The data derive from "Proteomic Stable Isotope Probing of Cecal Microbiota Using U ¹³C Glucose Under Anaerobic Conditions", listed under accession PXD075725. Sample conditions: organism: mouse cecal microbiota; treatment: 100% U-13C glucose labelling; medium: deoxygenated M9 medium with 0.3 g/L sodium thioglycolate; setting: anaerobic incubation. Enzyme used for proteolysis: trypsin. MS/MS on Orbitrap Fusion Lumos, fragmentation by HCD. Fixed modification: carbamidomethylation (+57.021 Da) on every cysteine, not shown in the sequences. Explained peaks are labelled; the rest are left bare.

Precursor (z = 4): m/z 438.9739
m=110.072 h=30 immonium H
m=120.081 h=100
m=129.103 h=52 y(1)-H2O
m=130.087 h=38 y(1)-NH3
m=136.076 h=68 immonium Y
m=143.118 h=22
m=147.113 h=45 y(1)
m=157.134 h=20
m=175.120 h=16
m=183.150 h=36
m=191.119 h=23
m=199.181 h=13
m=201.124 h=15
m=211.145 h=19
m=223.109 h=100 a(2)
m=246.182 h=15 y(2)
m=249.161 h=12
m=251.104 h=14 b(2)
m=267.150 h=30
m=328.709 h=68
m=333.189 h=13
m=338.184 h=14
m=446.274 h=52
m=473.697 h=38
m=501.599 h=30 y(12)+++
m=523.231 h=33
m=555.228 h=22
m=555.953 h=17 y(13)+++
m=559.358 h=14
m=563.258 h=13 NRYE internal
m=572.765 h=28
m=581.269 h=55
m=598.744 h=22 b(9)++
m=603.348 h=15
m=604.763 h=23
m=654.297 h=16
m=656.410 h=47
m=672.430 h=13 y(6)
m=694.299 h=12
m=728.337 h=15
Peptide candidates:
1. SYNRYEMHDVVLVK, 90%
Elemental formula: C78H121N21O23S; Theoretical neutral mass: 1751.8665 Da; Precursor error: +0.0 ppm; Matched intensity: 37%; Bond coverage: 6 of 13; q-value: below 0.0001